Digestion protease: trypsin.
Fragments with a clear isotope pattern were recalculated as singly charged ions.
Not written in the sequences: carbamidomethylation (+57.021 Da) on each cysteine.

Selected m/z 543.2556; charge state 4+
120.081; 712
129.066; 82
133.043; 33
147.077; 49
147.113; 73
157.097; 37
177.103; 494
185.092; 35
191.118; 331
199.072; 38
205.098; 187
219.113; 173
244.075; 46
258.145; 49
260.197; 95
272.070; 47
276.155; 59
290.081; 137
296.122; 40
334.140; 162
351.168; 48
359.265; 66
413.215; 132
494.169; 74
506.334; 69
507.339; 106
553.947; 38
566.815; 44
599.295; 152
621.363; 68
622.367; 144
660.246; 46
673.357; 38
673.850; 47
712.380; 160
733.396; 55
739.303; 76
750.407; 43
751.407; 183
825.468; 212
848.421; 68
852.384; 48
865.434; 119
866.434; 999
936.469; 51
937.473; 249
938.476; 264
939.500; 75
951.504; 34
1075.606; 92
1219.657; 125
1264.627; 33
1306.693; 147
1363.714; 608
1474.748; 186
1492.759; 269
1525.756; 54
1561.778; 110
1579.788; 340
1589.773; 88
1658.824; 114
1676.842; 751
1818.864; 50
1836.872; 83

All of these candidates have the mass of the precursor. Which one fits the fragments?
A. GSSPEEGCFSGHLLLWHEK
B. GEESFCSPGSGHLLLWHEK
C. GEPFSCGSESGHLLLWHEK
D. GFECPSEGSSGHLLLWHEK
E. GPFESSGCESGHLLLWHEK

Option D. b and y ions matched: 9 for A, 9 for B, 10 for C, 18 for D and 9 for E.

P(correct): 99%
Peak identities:
y1	147.113
y2	276.155
y3	413.215
y4	599.295
y5	712.380
y6	825.468
y8	1075.606
y9++	566.815
y10	1219.657
y11	1306.693
y12	1363.714
y13	1492.759
y14	1579.788
y15	1676.842
y16	1836.872
b2	205.098
b3	334.140
b4	494.169
y2-H2O	258.145
y12-H2O++	673.357
y12-NH3++	673.850
y13-H2O	1474.748
y14-H2O	1561.778
y15-H2O	1658.824
y16-H2O	1818.864
b6-H2O	660.246
a2	177.103
int PS-CO	157.097
int PS	185.092
int EC-H2O	272.070
int EC	290.081
immonium F	120.081
immonium C(cam)	133.043